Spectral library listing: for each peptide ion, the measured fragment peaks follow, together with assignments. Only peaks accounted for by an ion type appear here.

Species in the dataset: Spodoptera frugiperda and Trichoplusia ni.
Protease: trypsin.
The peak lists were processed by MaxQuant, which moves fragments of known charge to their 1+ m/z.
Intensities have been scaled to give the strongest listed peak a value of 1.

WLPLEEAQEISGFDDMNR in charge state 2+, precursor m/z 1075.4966
159.091[0.06] "immonium W"
175.120[0.08] "y1"
183.149[0.44] "int LP-CO"
211.145[0.36] "int LP"
259.091[0.04] "int EE"
272.175[0.40] "a2"
300.171[0.18] "b2"
329.148[0.05] "int EAQ"
340.186[0.50] "int PLE"
420.203[0.36] "y3"
469.231[0.32] "int PLEE"
535.228[0.34] "y4"
540.267[0.17] "int PLEEA"
668.329[0.15] "int PLEEAQ"
941.377[1.00] "y8"
1054.467[0.73] "y9"
1183.504[0.74] "y10"
1294.537[0.25] "y11-NH3"
1311.553[0.38] "y11"
1382.601[0.80] "y12"
1494.628[0.06] "y13-NH3"
1511.633[0.64] "y13"
1640.672[0.30] "y14"
1753.769[0.14] "y15"
1850.825[0.20] "y16"
Estimated confidence: confident, 99%

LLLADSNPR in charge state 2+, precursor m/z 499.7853
157.134[0.03] "int LA-CO"
185.129[0.03] "int LA"
199.181[0.41] "a2"
227.176[0.28] "b2"
255.146[0.05] "y2-NH3"
272.172[0.03] "y2"
298.212[0.01] "int LLA"
340.260[0.03] "b3"
473.247[0.22] "y4"
588.274[0.26] "y5"
659.311[0.57] "y6"
755.376[0.01] "y7-NH3"
772.395[1.00] "y7"
885.480[0.10] "y8"
Estimated confidence: confident, 99%

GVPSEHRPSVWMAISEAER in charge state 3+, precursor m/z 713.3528
129.103[0.18] "a2"
157.097[0.03] "b2"
159.092[0.13] "immonium W"
175.119[0.08] "y1"
314.134[0.03] "int PSE"
591.277[0.18] "y5"
639.808[0.09] "y11++"
704.357[0.11] "y6"
775.395[0.24] "y7"
890.441[0.11] "y15-H2O++"
899.433[0.08] "y15++"
906.436[0.11] "y8"
942.955[0.09] "y16++"
1092.519[0.05] "y9"
1981.956[1.00] "y17"
Estimated confidence: confident, 99%

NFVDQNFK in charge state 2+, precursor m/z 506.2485
120.081[0.31] "immonium F"
129.102[0.07] "y1-H2O"
130.087[0.03] "y1-NH3"
147.113[0.09] "y1"
234.124[1.00] "a2"
243.111[0.03] "int QN"
244.093[0.04] "int DQ"
245.093[0.03] "b2-NH3"
262.120[0.17] "b2"
294.182[0.09] "y2"
358.138[0.07] "int DQN"
361.188[0.08] "b3"
408.225[0.14] "y3"
457.204[0.04] "int VDQN"
518.273[0.03] "y4-H2O"
519.260[0.15] "y4-NH3"
536.285[0.16] "y4"
604.272[0.04] "b5"
634.288[0.08] "y5-NH3"
651.310[0.83] "y5"
750.379[0.96] "y6"
897.444[0.06] "y7"
Estimated confidence: confident, 99%

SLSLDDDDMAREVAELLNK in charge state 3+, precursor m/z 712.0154
129.102[0.07] "y1-H2O"
147.112[0.05] "y1"
173.129[1.00] "a2"
201.124[0.28] "b2"
244.129[0.03] "y2-NH3"
261.156[0.22] "y2"
270.145[0.12] "b3-H2O"
288.157[0.07] "b3"
374.239[0.08] "y3"
487.330[0.03] "y4"
616.370[0.02] "y5"
687.410[0.03] "y6"
809.888[0.06] "y14++"
958.961[0.04] "y17-NH3++"
1447.614[0.21] "b13"
1503.753[0.12] "y13"
1733.805[0.47] "y15"
1846.902[0.19] "y16"
1933.919[0.96] "y17"
Estimated confidence: confident, 99%

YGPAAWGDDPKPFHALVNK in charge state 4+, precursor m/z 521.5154
120.081[0.08] "immonium F"
129.103[0.26] "y1-H2O"
136.076[0.57] "immonium Y"
147.113[0.10] "y1"
159.092[0.08] "immonium W"
193.097[0.06] "a2"
221.092[0.08] "b2"
226.119[0.09] "int GPA"
240.134[0.04] "int PAA"
261.156[0.09] "y2"
297.155[0.03] "int GPAA"
473.307[0.04] "y4"
474.166[0.10] "int WGDD"
479.921[0.04] "y13+++"
544.346[0.09] "y5"
681.400[0.03] "y6"
925.527[0.35] "y8"
1150.677[1.00] "y10"
1437.746[0.50] "y13"
1606.803[0.14] "y14-NH3"
1623.834[0.35] "y14"
1694.866[0.33] "y15"
1862.958[0.26] "y17"
Estimated confidence: confident, 99%